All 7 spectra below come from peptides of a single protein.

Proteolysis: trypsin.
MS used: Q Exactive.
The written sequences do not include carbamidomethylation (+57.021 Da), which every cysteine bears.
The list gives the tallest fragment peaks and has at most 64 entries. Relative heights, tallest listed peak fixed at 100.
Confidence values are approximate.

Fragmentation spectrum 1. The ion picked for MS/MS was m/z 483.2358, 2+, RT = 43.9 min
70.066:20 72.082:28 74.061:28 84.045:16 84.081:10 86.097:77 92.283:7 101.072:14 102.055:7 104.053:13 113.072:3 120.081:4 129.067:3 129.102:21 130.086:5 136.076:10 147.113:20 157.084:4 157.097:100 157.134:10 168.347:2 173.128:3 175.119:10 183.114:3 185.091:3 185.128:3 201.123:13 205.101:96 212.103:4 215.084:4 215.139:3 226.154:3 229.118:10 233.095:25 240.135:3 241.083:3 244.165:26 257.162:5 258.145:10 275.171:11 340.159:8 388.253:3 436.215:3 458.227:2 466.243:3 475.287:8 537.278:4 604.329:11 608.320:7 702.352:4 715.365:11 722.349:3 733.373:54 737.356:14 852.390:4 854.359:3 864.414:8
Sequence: TMEESLQK
Confidence: firm, 99%
Matched peaks: 74.061 a1, 84.045 imm(E-H2O), 84.081 imm(K-NH3), 86.097 imm(L/I), 101.072 imm(Q), 102.055 imm(E), 104.053 imm(M), 129.102 y1-H2O, 130.086 y1-NH3, 147.113 y1, 173.128 int. SL-CO, 183.114 int. SL-H2O, 201.123 int. SL, 205.101 a2, 215.084 b2-H2O, 233.095 b2, 257.162 y2-H2O, 258.145 y2-NH3, 275.171 y2, 388.253 y3, 458.227 int. ESLQ, 475.287 y4, 604.329 y5, 715.365 y6-H2O, 733.373 y6, 864.414 y7

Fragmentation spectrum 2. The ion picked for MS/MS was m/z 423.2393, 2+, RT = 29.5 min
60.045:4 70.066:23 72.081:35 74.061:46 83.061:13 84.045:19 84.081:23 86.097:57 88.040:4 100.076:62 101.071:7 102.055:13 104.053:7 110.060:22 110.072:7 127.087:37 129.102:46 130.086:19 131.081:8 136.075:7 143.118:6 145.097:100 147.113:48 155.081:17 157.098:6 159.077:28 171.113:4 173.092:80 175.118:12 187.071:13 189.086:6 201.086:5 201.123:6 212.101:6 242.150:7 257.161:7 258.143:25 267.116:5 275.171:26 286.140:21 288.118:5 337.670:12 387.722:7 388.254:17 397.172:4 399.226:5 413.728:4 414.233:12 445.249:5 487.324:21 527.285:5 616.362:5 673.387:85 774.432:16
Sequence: ATGEVLQK
Confidence: firm, 99%
Matched peaks: 72.081 imm(V), 74.061 imm(T), 84.045 imm(E-H2O), 84.081 imm(K-NH3), 86.097 imm(L/I), 101.071 imm(Q), 102.055 imm(E), 129.102 y1-H2O, 130.086 y1-NH3, 131.081 int. TG-CO, 145.097 a2, 147.113 y1, 155.081 b2-H2O, 159.077 int. TG, 173.092 b2, 187.071 int. GE, 212.101 b3-H2O, 242.150 int. LQ, 257.161 y2-H2O, 258.143 y2-NH3, 275.171 y2, 286.140 int. GEV, 288.118 int. TGE, 387.722 y7(2+), 388.254 y3, 399.226 int. GEVL, 414.233 p-H2O(2+), 487.324 y4, 616.362 y5, 673.387 y6, 774.432 y7

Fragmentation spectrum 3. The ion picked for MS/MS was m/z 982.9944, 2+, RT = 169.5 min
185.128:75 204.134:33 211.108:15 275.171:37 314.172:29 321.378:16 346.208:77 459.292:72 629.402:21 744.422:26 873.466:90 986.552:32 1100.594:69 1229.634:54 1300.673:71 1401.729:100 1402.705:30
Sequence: IAESYTAENIEDAVIAAGK
Confidence: firm, 99%
Matched peaks: 185.128 b2, 204.134 y2, 275.171 y3, 314.172 b3, 346.208 y4, 459.292 y5, 629.402 y7, 744.422 y8, 873.466 y9, 986.552 y10, 1100.594 y11, 1229.634 y12, 1300.673 y13, 1401.729 y14

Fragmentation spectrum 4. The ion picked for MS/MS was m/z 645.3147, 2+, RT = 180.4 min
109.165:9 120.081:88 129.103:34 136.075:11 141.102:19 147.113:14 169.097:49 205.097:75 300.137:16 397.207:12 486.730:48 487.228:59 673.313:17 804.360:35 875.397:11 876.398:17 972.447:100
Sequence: FGLPAMFESYK
Confidence: firm, 99%
Matched peaks: 120.081 imm(F), 129.103 y1-H2O, 136.075 imm(Y), 141.102 int. PA-CO, 147.113 y1, 169.097 int. PA, 205.097 b2, 300.137 int. PAM, 397.207 y3, 486.730 y8(2+), 673.313 y5, 804.360 y6, 875.397 y7, 972.447 y8

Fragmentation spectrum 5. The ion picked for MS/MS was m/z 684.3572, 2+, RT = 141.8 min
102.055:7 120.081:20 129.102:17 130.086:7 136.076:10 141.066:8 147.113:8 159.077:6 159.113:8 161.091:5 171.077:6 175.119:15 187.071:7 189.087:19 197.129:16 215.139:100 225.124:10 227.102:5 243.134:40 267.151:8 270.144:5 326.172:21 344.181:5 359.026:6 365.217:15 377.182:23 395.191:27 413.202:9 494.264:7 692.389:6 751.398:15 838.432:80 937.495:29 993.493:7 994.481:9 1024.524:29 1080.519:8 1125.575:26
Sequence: ELTSVSSALDFAK
Confidence: firm, 99%
Matched peaks: 102.055 a1, 120.081 imm(F), 129.102 y1-H2O, 130.086 y1-NH3, 141.066 int. SA-H2O, 147.113 y1, 159.077 int. SA, 161.091 int. TS-CO, 171.077 int. TS-H2O, 189.087 int. TS, 215.139 a2, 225.124 b2-H2O, 243.134 b2, 326.172 b3-H2O, 344.181 b3, 365.217 y3, 413.202 b4-H2O, 751.398 y7, 838.432 y8, 937.495 y9, 1024.524 y10, 1125.575 y11

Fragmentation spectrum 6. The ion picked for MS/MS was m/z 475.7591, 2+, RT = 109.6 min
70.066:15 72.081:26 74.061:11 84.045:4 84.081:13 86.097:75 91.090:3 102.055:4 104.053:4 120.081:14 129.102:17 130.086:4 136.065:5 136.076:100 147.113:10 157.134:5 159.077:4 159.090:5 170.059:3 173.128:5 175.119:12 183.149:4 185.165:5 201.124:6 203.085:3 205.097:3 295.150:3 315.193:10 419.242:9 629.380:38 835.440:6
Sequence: TGYPLMIR
Confidence: good, 85%
Matched peaks: 70.066 imm(P), 74.061 a1, 86.097 imm(L/I), 104.053 imm(M), 136.076 imm(Y), 159.077 b2, 175.119 y1, 315.193 y5(2+), 419.242 y3, 629.380 y5

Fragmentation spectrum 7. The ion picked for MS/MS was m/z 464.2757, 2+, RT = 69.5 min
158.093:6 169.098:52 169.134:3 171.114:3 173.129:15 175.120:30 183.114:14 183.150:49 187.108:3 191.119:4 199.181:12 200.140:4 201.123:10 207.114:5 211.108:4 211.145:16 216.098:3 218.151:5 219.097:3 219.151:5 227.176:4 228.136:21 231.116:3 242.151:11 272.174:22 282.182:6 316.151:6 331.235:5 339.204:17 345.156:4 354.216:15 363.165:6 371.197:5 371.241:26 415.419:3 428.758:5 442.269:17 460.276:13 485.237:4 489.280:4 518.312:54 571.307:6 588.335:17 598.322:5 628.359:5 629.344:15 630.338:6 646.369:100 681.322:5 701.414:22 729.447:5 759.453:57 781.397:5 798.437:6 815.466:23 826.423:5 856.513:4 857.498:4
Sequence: APIQFPVR
Confidence: firm, 99%
Matched peaks: 158.093 y1-NH3, 169.098 b2, 175.120 y1, 183.150 int. PI-CO, 211.145 int. PI, 242.151 int. IQ, 282.182 b3, 339.204 int. PIQ, 354.216 y3-NH3, 371.241 y3, 428.758 y7(2+), 518.312 y4, 629.344 y5-NH3, 646.369 y5, 759.453 y6, 856.513 y7

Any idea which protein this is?
Carbamoyl phosphate synthase arginine-specific large chain (THAPSDRAFT_40323, B8BZG0, Thalassiosira pseudonana).

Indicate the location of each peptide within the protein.
FGLPAMFESYK (85-95), APIQFPVR (381-388), IAESYTAENIEDAVIAAGK (539-557), TGYPLMIR (558-565), TMEESLQK (782-789), ELTSVSSALDFAK (1082-1094), ATGEVLQK (1367-1374).

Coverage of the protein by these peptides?
Sequence coverage: 75/1485 residues, 5%.